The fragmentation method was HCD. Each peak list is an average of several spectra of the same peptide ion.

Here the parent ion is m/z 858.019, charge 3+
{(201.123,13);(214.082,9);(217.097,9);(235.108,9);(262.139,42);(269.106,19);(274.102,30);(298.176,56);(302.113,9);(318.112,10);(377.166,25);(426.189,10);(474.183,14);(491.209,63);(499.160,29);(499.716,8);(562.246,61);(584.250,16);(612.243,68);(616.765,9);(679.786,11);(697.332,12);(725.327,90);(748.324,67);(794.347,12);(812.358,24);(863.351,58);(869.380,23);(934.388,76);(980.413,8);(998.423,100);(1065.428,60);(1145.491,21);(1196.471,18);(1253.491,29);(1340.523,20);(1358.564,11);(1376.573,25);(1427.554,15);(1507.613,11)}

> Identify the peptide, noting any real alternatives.
HMDDIISGEFSSGMMADWANDDK (0.99)

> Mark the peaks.
262.14: y2
377.17: y3
491.21: y4
562.25: y5
748.32: y6
863.35: y7
934.39: y8
1065.43: y9
1196.47: y10
1253.49: y11
1340.52: y12
1427.55: y13
269.11: b2
499.16: b4
612.24: b5
725.33: b6
812.36: b7
869.38: b8
998.42: b9
499.72: b9²⁺
1145.49: b10
616.77: b11²⁺
1376.57: b13
1507.61: b14
474.18: y4-NH3
794.35: b7-H2O
426.19: b8-H2O²⁺
980.41: b9-H2O
1358.56: b13-H2O
679.79: b13-H2O²⁺
584.25: a5
697.33: a6
201.12: internal-IS
217.10: internal-FS-H2O
235.11: internal-FS
274.10: internal-SGE
302.11: internal-DW
318.11: internal-MAD

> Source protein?
Ketol-acid reductoisomerase (NADP(+)) (ilvC, P05793), residues 303 to 325.